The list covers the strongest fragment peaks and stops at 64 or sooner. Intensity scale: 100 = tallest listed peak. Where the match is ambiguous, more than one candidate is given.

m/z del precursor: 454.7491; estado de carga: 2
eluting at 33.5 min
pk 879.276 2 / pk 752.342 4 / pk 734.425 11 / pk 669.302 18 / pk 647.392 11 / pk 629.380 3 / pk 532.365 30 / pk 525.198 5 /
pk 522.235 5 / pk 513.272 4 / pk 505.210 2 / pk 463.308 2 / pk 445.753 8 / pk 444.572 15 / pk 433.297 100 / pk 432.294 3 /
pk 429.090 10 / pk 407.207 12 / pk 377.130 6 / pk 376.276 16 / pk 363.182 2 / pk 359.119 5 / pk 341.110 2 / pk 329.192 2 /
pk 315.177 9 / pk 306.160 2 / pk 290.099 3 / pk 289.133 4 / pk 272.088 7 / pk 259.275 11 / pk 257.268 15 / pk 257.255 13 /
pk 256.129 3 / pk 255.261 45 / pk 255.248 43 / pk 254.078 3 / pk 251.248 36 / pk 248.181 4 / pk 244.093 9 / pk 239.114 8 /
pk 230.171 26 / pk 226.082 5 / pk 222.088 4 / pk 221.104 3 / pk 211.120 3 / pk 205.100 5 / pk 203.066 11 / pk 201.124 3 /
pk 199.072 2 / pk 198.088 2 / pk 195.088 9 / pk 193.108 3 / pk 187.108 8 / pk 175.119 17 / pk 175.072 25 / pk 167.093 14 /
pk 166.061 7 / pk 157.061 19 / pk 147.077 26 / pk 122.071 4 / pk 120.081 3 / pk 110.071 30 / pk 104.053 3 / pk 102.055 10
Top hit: SSSDVGK[TMT6plex] - almost certain
PTMs: a TMT 6/10/11-plex tag on K7
Molecular formula: C34[13C]4H66N9[15N]O15
Theoretical neutral mass: 907.4814 Da
Mass error: +2.5 ppm
Explained intensity: 40%
Bond coverage: 5 of 6
Assigned peaks:
147.08: a2
157.06: b2-H2O
175.07: b2
230.17: whole tag
244.09: b3-H2O
272.09: internal SSD-H2O
290.10: internal SSD
359.12: b4-H2O
376.28: y1
377.13: b4
433.30: y2
532.37: y3
629.38: y4-H2O
647.39: y4
734.43: y5

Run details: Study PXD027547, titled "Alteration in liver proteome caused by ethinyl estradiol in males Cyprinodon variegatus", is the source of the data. This sample is of Cyprinodon variegatus origin. Sample conditions: run type: fraction series; material: liver; sex: male; TMT mix: 5 ethinyl estradiol 100 ng/L pools and 5 solvent control (DMSO) pools; time: 7 days exposure. Digestion was done with trypsin. Data were collected on LTQ Orbitrap Elite.